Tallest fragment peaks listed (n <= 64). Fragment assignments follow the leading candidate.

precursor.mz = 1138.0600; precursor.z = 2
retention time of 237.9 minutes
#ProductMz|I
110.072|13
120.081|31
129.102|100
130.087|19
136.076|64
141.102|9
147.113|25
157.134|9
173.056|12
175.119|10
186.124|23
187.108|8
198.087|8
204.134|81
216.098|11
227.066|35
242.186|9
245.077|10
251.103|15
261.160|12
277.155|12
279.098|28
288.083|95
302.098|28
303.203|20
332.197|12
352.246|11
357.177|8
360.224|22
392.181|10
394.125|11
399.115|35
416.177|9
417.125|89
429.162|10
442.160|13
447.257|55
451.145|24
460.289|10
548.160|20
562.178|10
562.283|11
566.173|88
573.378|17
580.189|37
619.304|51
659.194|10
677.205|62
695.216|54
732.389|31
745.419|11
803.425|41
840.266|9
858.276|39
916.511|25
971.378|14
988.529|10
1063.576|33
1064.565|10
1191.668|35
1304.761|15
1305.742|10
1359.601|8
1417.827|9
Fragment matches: immonium F (120.08) | y1-H2O (129.10) | y1-NH3 (130.09) | immonium Y (136.08) | y1 (147.11) | int DG (173.06) | y2-H2O (186.12) | y2-NH3 (187.11) | y2 (204.13) | b2-H2O (227.07) | int IK (242.19) | b2 (245.08) | int DY-CO (251.10) | int FL (261.16) | int YL (277.16) | int DY (279.10) | int DGD (288.08) | b3 (302.10) | y3 (303.20) | int FLA (332.20) | int ALGD (357.18) | y4 (360.22) | int DYL (392.18) | int DYD (394.13) | b4-H2O (399.12) | b4 (417.13) | int YDY (442.16) | y5 (447.26) | int DGDY (451.15) | int KFLA (460.29) | b5-H2O (562.18) | y6 (562.28) | b5 (580.19) | y7 (619.30) | b6-H2O (677.21) | b6 (695.22) | y8 (732.39) | y9 (803.43) | b7-H2O (840.27) | b7 (858.28) | y10 (916.51) | y11 (1063.58) | y12 (1191.67) | y13 (1304.76) | b11 (1359.60)
Plausible peptides:
1. [Acetyl]-SDGDYDYLIKFLALGDSGVGK, 0.99
Elemental formula: C103H155N23O35
Error: -0.1 ppm
Intensity explained: 83%
Cleavages seen: 19 of 20
Protein: Ras-related protein Rab-27A (RAB27A, P51159)
Species: Homo sapiens
Order not fixed by the main ion series: S1-D2

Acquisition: Organism of origin: Homo sapiens. The sample: material: peripheral blood mononuclear cells; treatment: inflammatory stimulation; extract: cytoplasmic protein fraction; method: Q Exactive, shotgun LC-MS/MS. Digestion enzyme: trypsin. Precursors were fragmented using HCD.